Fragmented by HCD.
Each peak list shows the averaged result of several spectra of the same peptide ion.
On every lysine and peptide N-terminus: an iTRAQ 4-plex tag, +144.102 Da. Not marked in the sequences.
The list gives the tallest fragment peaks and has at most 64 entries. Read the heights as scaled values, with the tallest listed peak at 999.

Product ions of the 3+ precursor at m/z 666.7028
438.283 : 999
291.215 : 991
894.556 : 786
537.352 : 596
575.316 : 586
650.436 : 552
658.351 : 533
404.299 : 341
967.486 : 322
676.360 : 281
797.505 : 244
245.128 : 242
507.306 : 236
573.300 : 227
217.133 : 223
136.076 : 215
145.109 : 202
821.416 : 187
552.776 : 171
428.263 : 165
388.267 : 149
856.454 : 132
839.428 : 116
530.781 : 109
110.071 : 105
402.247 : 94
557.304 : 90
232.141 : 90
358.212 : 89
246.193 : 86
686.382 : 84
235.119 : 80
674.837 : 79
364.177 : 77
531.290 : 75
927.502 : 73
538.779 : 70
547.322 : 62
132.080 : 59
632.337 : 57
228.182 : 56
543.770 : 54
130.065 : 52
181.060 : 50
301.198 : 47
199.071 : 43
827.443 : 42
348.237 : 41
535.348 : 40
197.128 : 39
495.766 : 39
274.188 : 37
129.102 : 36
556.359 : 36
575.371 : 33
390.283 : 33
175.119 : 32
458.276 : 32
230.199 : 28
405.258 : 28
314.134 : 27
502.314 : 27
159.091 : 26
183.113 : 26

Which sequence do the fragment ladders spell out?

At charge 3+, a precursor m/z of 666.7028 gives a neutral mass of 1997.087 Da.

y series | from C-terminus | start H2O + H+ (19.018):
y1 291.215: +272.197 = K(+144.10)
y2 438.283: +147.068 = F
y3 537.352: +99.069 = V
y4 650.436: +113.084 = L/I
y5 797.505: +147.069 = F
y6 894.556: +97.051 = P
Last y ion to MH+: 1103.54 = a stretch of undetermined residues

b series, reading in from the N-terminus, initial value a proton (1.007):
b1 232.141: +231.134 = S with the terminal +144.10
b? 575.316: +343.175 = a stretch of undetermined residues
b? 676.360: +101.044 = T
b? 839.428: +163.068 = Y
b? 967.486: +128.058 = Q

Between the cleavages of b 967.486 and y 894.556, by the precursor mass: 137.06 = H

Putting the steps together: S(343.175 Da)TYQHPFLVFK. This is not a full sequence. L is written for L/I.

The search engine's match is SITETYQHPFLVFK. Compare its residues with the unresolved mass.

ITE accounts for the 343.175 gap (calc. 343.174).
The whole peptide comes to 1997.087 Da, against 1997.087 measured.

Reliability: 99%
Labelled peaks:
- 110.071: immonium H
- 136.076: immonium Y
- 145.109: intact tag
- 217.133: PF-CO internal
- 232.141: b1
- 235.119: HP internal
- 245.128: PF internal
- 274.188: y1-NH3
- 291.215: y1
- 358.212: PFL internal
- 428.263: b3-H2O
- 438.283: y2
- 537.352: y3
- 543.770: b8-H2O++
- 547.322: a4
- 552.776: b8++
- 557.304: b4-H2O
- 575.316: b4
- 650.436: y4
- 658.351: b5-H2O
- 674.837: b10++
- 676.360: b5
- 797.505: y5
- 821.416: b6-H2O
- 827.443: y12++
- 839.428: b6
- 894.556: y6
- 967.486: b7